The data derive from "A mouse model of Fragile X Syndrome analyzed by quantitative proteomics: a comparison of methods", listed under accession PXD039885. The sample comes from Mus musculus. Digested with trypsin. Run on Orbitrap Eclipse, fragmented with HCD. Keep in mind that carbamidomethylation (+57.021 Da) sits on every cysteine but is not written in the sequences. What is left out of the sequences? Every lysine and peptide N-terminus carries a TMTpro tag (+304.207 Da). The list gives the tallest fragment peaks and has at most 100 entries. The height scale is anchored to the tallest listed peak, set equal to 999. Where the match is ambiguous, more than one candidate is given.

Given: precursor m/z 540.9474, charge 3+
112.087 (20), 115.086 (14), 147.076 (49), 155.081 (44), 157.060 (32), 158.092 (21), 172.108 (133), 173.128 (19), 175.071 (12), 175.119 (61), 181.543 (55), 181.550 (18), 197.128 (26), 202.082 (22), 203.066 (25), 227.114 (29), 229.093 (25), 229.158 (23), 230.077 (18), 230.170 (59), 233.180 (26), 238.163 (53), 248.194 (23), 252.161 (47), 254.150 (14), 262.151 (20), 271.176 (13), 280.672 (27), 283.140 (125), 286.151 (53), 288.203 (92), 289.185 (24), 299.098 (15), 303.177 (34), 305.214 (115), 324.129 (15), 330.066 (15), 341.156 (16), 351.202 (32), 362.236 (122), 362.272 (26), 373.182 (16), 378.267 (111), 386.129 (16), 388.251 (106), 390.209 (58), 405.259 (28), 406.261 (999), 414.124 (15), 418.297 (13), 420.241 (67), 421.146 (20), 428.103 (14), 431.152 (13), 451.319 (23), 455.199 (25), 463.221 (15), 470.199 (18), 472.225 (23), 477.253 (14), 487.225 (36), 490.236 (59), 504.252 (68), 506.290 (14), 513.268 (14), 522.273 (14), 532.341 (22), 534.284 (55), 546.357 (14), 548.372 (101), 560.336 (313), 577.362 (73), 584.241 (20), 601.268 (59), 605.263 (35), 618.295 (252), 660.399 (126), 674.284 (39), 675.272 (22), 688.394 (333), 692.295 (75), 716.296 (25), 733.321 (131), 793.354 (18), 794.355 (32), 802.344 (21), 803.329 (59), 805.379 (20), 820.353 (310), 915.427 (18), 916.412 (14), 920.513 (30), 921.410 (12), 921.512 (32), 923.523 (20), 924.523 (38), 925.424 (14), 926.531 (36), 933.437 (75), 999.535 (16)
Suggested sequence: TPGQLSDNNSRQ, almost certain, 99%
Modified residues: only the fixed ones
Calculated mass: 1619.8188 Da
Cleavages seen: 10 of 11
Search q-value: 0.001
Protein: Vacuolar protein sorting-associated protein 26B (Vps26b, Q8C0E2)
Organism: Mus musculus
Peaks accounted for: {"b1+": 406.261, "b4+": 688.394, "b3+": 560.336, "y7+": 820.353, "y5+": 618.295, "y6+": 733.321, "a4+": 660.399, "internal PGQ": 283.140, "intact tag": 305.214, "a1+": 378.267, "y8+": 933.437, "y4+": 504.252, "y5-NH3+": 601.268, "y7-NH3+": 803.329, "y3+": 390.209, "y2-NH3+": 286.151, "y1+": 147.076, "internal PG": 155.081, "y4-NH3+": 487.225, "y2+": 303.177, "internal SD": 203.066, "internal NN": 229.093, "y6-NH3+": 716.296, "internal NNSR": 472.225, "internal NS": 202.082, "a3+": 532.341, "y7-H2O+": 802.344, "immonium R-NH3": 112.087, "y8-H2O+": 915.427, "internal DN": 230.077, "y3-NH3+": 373.182, "y8-NH3+": 916.412, "internal SDNN": 431.152, "internal SD-CO": 175.071}